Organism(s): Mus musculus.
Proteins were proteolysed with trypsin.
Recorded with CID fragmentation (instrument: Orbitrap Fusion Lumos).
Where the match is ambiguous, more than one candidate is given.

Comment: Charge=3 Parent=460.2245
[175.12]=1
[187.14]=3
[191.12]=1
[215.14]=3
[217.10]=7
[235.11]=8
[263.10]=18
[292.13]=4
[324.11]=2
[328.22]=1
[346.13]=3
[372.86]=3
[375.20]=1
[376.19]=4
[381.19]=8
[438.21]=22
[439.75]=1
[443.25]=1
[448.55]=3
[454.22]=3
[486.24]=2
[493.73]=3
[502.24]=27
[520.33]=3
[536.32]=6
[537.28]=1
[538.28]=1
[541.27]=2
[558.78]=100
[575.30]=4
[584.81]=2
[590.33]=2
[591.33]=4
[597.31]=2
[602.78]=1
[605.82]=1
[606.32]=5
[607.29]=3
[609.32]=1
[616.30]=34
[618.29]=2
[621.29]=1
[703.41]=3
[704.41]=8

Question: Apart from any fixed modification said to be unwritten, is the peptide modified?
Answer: No, none.

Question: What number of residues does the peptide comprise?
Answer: 11 residues.

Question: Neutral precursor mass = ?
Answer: M = (m/z − 1.00728) × 3 = 1377.652 Da.

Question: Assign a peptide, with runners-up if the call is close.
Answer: FDLQNPSRMDR (99%)

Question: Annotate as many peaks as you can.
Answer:
y1	175.12
a2	235.11
b2	263.10
y9+++	372.86
b3	376.19
y6++	381.19
y7++	438.21
p-H2O+++	454.22
b4-H2O	486.24
y8-NH3++	493.73
y8++	502.24
y9++	558.78
b10++	602.78
y10-H2O++	607.29
y10++	616.30
b5	618.29